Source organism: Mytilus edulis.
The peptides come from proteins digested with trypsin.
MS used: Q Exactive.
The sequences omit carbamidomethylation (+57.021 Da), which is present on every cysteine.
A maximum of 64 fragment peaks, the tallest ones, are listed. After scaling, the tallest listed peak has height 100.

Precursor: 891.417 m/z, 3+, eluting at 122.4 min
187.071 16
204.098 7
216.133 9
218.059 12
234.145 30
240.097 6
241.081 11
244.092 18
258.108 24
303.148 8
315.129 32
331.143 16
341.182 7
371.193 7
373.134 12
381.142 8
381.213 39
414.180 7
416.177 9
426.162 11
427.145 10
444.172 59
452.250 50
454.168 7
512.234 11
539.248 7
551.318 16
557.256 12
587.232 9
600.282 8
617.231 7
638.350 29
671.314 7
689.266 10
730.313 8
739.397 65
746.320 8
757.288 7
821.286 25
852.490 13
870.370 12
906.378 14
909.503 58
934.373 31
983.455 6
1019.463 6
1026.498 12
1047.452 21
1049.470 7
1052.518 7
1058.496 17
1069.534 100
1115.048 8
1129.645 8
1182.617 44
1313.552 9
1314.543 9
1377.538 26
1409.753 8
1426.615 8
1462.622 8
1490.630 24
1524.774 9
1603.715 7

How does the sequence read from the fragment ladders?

The precursor appears at m/z 891.417 with charge 3+; its neutral mass is 2671.229 Da.

y series (read from the C-terminus; start 19.018, water plus a proton):
y2 234.145: +215.127 = a gap that fits K + S (order open)
y3 381.213: +147.068 = F
y4 452.250: +71.037 = A
y5 551.318: +99.068 = V
y6 638.350: +87.032 = S
y7 739.397: +101.047 = T
y8 852.490: +113.093 = L/I
y9 909.503: +57.013 = G
y10 1069.534: +160.031 = C(+57.02)
y11 1182.617: +113.083 = L/I
y13 1409.753: +227.136 = a gap that fits A + R, or L/I + N, or Q + V (order open)
y14 1524.774: +115.021 = D
Delta mass, final y ion to intact peptide (MH+): 1147.46 = an open gap

From the N-terminus, the b series, with one proton (1.007) as its origin:
b 187.071: +186.064 = a gap that fits W, or A + D, or E + G (order open)
b 315.129: +128.058 = Q
b 444.172: +129.043 = E
b 557.256: +113.084 = L/I
b 1377.538: +820.282 = an open gap
b 1490.630: +113.092 = L/I
b 1603.715: +113.085 = L/I

b 557.256 plus y 1524.774 differs from the neutral mass plus two protons by 591.21 = an open gap
b 1377.538 plus y 1409.753 differs from the neutral mass plus two protons by 114.05 = N

These steps get as far as {186.064}QEL{591.21}DNLLCGLTSVAF{215.127}, leaving the gaps open. L stands for leucine or isoleucine, which have the same mass.

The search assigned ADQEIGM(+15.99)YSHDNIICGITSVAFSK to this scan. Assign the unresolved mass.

AD weighs 186.064, for the gap of 186.064.
GM(+15.99)YSH weighs 591.211, for the gap of 591.21.
SK weighs 215.127, for the gap of 215.127.
Calculated mass 2671.226 Da; observed 2671.229 Da.

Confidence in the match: 0.99
Assignments:
ion	m/z
y10	1069.534
y7	739.397
b4	444.172
y9	909.503
y4	452.250
y11	1182.617
y3	381.213
b3	315.129
y2	234.145
y6	638.350
b12	1377.538
internal QE	258.108
b13	1490.630
internal DQ	244.092
y19^2+	1058.496
internal ICG	331.143
b2	187.071
y5	551.318
y8	852.490
internal DQE	373.134
b5	557.256
internal CG	218.059
y19-CH4SO^2+	1026.498
b4-H2O	426.162
b12^2+	689.266
b4-NH3	427.145
y14	1524.774
y2-H2O	216.133
a4	416.177
y13	1409.753
b13-CH4SO	1426.615
a13	1462.622
b14	1603.715
b5-H2O	539.248
internal QEI	371.193
internal SHDN	454.168
internal QE-H2O	240.097